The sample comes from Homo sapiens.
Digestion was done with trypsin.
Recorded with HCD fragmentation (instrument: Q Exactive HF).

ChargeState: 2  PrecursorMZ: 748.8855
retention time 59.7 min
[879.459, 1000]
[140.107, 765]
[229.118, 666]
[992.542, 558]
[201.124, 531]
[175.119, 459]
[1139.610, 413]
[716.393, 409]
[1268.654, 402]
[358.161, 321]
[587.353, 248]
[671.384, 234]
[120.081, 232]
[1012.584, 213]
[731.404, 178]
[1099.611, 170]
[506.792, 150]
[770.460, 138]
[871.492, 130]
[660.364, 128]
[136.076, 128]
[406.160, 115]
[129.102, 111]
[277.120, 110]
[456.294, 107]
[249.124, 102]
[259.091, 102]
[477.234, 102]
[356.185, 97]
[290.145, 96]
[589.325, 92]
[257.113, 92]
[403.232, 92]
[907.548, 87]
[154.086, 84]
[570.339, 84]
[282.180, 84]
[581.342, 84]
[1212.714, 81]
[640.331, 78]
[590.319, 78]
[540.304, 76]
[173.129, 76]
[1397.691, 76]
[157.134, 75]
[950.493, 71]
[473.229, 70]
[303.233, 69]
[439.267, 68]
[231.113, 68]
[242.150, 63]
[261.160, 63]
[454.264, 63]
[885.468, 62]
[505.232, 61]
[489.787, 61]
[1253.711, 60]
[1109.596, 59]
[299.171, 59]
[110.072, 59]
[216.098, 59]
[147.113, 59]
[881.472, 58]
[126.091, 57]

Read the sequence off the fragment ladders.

The precursor, m/z 748.8855 with charge state 2+, has neutral mass 1495.756 Da.

The y series is read from the C-terminus and starts from water plus a proton (19.018):
y1 175.119: +156.101 = R
y2 290.145: +115.026 = D
y3 403.232: +113.087 = L/I
y 587.353: +184.121 = perhaps A + L/I (order unknown)
y 716.393: +129.040 = E
y 879.459: +163.066 = Y
y 992.542: +113.083 = L/I
y 1139.610: +147.068 = F
y 1268.654: +129.044 = E
y 1397.691: +129.037 = E
From the last y ion up to MH+: 99.07 = V

b ions read from the N-terminal end; the starting point is a proton (1.007):
b2 229.118: +228.111 = perhaps D + L/I, or E + V, or M + P (order unknown)
b3 358.161: +129.043 = E
b4 505.232: +147.071 = F

The steps fix VEEFLYE<184.121>LDR, where a mass stands for residues that they leave open. L is written for L/I.

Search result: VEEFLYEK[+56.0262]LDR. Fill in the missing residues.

184.121: K[+56.0262], 184.121 by calculation
Calculated mass 1495.756 Da; observed 1495.756 Da.

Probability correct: 90%
Assignments: 175.119 y1 | 290.145 y2 | 403.232 y3 | 587.353 y4 | 716.393 y5 | 879.459 y6 | 992.542 y7 | 1139.610 y8 | 1268.654 y9 | 1397.691 y10 | 229.118 b2 | 358.161 b3 | 505.232 b4 | 201.124 a2 | 477.234 a4 | 249.124 internal-EF-CO | 259.091 internal-EE | 261.160 internal-FL | 277.120 internal-EF | 406.160 internal-EEF | 590.319 internal-LYEK[+56.0262] | 120.081 immonium F | 136.076 immonium Y